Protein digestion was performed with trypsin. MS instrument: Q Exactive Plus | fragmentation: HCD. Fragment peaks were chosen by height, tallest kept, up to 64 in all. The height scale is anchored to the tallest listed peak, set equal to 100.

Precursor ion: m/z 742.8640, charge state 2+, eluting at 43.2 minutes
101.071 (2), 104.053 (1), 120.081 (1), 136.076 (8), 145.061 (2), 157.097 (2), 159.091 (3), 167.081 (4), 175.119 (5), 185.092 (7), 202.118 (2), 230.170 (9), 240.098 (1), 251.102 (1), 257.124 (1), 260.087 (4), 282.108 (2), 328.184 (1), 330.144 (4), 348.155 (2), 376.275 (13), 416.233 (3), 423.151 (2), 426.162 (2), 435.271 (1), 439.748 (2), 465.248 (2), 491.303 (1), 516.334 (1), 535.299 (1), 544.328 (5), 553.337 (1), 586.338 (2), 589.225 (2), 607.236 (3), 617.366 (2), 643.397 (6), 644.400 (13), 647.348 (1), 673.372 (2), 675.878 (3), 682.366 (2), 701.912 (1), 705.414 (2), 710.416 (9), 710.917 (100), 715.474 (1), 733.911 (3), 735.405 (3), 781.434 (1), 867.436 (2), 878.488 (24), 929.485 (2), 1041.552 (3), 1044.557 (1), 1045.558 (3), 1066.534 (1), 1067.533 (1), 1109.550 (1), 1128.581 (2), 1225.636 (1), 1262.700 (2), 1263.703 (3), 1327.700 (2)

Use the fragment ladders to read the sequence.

The precursor's neutral mass is 1483.713 Da, given m/z 742.8640 and charge 2+.

y ladder (C-terminus first), start = water + proton (19.018):
y1 175.119: +156.101 = R
y(n) 535.299: +360.180 = a stretch of undetermined residues
y(n) 682.366: +147.067 = F
y(n) 781.434: +99.068 = V
y(n) 878.488: +97.054 = P
y(n) 1041.552: +163.064 = Y
y(n) 1128.581: +87.029 = S
y(n) 1225.636: +97.055 = P
Last y ion to MH+: 259.08 = a gap, perhaps C(+57.02) + V, or M + Q

b ions, from the N-terminus, starting at a proton (1.007):
b2 145.061: +144.054 = a gap, perhaps G + S
b3 260.087: +115.026 = D
b(n) 607.236: +347.149 = a stretch of undetermined residues

So far the sequence reads (144.054 Da)DPSYPVF(360.180 Da)R, with masses in place of the unread parts.

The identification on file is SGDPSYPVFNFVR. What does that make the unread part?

144.054 = SG (calculated 144.053)
360.180 = NFV (calculated 360.180)
The peptide's calculated mass is 1483.710 Da.

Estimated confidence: 0.99
Annotated peaks: 175.12 -> y1; 535.30 -> y4; 682.37 -> y5; 781.43 -> y6; 878.49 -> y7; 439.75 -> y7 2+; 1041.55 -> y8; 1128.58 -> y9; 1225.64 -> y10; 145.06 -> b2; 260.09 -> b3; 607.24 -> b6; 426.16 -> b5-H2O; 589.23 -> b6-H2O; 330.14 -> internal-PSY-H2O; 348.16 -> internal-PSY; 120.08 -> imm. F; 136.08 -> imm. Y